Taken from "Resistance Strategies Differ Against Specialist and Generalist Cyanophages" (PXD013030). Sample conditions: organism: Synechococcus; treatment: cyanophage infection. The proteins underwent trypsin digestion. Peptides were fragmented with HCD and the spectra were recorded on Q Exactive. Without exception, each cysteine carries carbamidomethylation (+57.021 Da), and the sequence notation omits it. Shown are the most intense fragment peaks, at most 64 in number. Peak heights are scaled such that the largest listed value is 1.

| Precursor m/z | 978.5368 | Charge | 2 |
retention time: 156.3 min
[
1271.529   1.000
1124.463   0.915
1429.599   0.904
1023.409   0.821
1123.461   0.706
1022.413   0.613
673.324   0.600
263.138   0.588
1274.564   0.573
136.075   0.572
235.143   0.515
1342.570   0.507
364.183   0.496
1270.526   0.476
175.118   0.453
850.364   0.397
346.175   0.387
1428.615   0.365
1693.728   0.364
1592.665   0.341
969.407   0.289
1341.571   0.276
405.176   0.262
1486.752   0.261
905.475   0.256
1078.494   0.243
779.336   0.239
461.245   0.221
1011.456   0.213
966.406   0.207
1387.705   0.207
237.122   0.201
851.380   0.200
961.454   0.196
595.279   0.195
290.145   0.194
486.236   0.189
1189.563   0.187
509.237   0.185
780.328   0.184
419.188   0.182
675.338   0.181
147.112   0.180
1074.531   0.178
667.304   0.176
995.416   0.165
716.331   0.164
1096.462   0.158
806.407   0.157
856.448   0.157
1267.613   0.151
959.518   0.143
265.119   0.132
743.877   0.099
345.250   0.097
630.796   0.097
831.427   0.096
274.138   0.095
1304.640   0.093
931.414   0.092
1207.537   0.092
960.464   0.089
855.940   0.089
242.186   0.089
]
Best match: LKIDVVVDDERVDDVVK
Match probability: 0.90
Chemical formula: C85H146N22O30
Theoretical neutral mass: 1955.0575 Da
Mass error: +0.8 ppm
Intensity explained: 12%
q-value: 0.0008
Residues the ladder does not order: L1-K2, I3-D4, E10-D14
Identified fragments:
y13: 1486.752
b16 2+: 905.475
y12: 1387.705
y10 2+: 595.279
y10: 1189.563
y1: 147.112
y9: 1074.531
b14 2+: 806.407
b15 2+ M+1: 856.448
y8: 959.518
y13 2+: 743.877
y3: 345.250
b15 2+: 855.940
b2: 242.186